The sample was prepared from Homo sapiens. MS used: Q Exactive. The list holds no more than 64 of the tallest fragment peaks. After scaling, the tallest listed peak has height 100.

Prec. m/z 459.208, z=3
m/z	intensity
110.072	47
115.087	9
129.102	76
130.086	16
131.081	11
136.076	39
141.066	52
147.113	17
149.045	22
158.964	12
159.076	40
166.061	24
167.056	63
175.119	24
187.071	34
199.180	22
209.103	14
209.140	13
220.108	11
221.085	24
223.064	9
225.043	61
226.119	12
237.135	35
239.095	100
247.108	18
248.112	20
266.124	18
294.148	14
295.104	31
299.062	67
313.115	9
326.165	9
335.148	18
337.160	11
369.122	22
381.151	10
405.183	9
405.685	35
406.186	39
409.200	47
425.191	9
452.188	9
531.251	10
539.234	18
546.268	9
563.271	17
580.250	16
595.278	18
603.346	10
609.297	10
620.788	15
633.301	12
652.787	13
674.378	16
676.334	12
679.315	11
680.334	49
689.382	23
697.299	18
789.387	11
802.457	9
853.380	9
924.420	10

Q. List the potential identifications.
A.
* ADAGHAGVSANMM[Oxidation]K [0.90]
* ADAGHAGVSANM[Oxidation]MK [0.10]
Same sequence; the site is what is uncertain.

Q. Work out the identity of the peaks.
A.
* 147.11 = y1
* 294.15 = y2
* 425.19 = y3
* 539.23 = y4
* 697.30 = y6
* 853.38 = y8
* 924.42 = y9
* 531.25 = y10(2+)
* 595.28 = y12(2+)
* 652.79 = y13(2+)
* 187.07 = b2
* 452.19 = b5
* 580.25 = b7
* 679.32 = b8
* 129.10 = y1-H2O
* 130.09 = y1-NH3
* 546.27 = y5-CH4SO
* 633.30 = y6-CH4SO
* 789.39 = y8-CH4SO
* 563.27 = y12-CH4SO(2+)
* 620.79 = y13-CH4SO(2+)
* 159.08 = a2
* 266.12 = int AGH
* 337.16 = int AGHA
* 381.15 = int DAGH
* 110.07 = imm. H

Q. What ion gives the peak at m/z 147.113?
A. At m/z 147.113: y1, corresponding to the last residue (K), charge 1+.